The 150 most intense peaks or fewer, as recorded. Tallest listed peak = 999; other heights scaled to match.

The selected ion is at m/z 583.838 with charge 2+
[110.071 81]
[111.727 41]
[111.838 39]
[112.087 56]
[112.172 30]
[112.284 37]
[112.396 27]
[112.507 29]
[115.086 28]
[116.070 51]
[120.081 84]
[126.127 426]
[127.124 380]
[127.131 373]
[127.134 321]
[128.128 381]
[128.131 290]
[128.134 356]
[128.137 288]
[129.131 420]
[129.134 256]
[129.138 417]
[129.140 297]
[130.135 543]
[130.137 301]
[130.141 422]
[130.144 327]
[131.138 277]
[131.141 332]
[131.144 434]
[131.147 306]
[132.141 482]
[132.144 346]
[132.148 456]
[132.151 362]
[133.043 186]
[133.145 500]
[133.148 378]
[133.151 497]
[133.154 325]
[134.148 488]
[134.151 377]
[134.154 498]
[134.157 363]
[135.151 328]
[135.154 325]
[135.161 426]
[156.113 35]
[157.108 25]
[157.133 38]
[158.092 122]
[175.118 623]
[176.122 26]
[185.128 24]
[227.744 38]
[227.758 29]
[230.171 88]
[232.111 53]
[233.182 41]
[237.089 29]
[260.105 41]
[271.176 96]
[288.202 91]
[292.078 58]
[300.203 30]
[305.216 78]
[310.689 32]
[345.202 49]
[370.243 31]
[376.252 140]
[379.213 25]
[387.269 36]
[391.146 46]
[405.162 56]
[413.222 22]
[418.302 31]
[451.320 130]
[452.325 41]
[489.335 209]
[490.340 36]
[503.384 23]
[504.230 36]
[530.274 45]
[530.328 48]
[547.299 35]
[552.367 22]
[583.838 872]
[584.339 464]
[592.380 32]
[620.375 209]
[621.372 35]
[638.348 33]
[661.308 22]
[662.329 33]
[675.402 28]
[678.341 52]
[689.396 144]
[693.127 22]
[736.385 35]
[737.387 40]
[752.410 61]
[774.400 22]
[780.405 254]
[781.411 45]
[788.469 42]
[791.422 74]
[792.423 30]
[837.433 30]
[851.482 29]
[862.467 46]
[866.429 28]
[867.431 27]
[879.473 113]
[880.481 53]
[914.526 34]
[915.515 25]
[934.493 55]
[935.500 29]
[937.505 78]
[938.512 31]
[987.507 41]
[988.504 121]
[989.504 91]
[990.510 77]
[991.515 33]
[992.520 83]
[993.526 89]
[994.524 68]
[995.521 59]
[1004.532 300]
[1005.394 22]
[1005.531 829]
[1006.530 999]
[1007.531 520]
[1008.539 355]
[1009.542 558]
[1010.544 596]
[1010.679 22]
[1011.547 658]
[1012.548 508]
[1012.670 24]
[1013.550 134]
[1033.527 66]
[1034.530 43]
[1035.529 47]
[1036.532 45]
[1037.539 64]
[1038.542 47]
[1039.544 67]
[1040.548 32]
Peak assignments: y1 175.12 | y2 288.20 | y3 387.27 | y4 547.30 | y5 678.34 | y6 791.42 | b1 376.25 | b2 489.34 | b3 620.38 | b4 780.41 | b5 879.47 | y1-H2O 157.11 | y1-NH3 158.09 | y2-NH3 271.18 | y3-NH3 370.24 | y4-NH3 530.27 | y5-NH3 661.31 | y6-NH3 774.40 | a3 592.38 | a4 752.41 | a5 851.48 | precursor(2+) 583.84 | int. MC[Carbamidomethyl]V 391.15 | int. LMC[Carbamidomethyl] 405.16 | int. LMC[Carbamidomethyl]V 504.23 | immonium R-NH3 112.09 | immonium C(cam) 133.04 | cleaved tag 305.22 | reporter ion 126.13 | reporter ion 127.12 | reporter ion 127.13 | reporter ion 127.13 | reporter ion 128.13 | reporter ion 128.13 | reporter ion 128.13 | reporter ion 128.14 | reporter ion 129.13 | reporter ion 129.13 | reporter ion 129.14 | reporter ion 129.14 | reporter ion 130.14 | reporter ion 130.14 | reporter ion 130.14 | reporter ion 130.14 | reporter ion 131.14 | reporter ion 131.14 | reporter ion 131.14 | reporter ion 131.15 | reporter ion 132.14 | reporter ion 132.14 | reporter ion 132.15 | reporter ion 132.15 | reporter ion 133.15 | reporter ion 133.15 | reporter ion 133.15 | reporter ion 133.15 | reporter ion 134.15 | reporter ion 134.15 | reporter ion 134.15 | reporter ion 134.16 | reporter ion 135.15 | reporter ion 135.15 | reporter ion 135.16 | y1 13C 176.12 | b2 13C 490.34 | precursor(2+) 13C 584.34 | b4 13C 781.41 | y6 13C 792.42 | b5 13C 880.48
Ranked matches:
- [TMTpro]-ALMC[Carbamidomethyl]VLR (near certain)
Share of listed intensity explained: 67% | Cleavages seen: 6 of 6 | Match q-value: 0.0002 | Residues whose order the peaks leave open: none

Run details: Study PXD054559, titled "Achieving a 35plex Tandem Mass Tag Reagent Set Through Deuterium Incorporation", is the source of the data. The material is from Homo sapiens. Experimental condition: material: cells. enzyme=trypsin. Peptide fragmentation: HCD.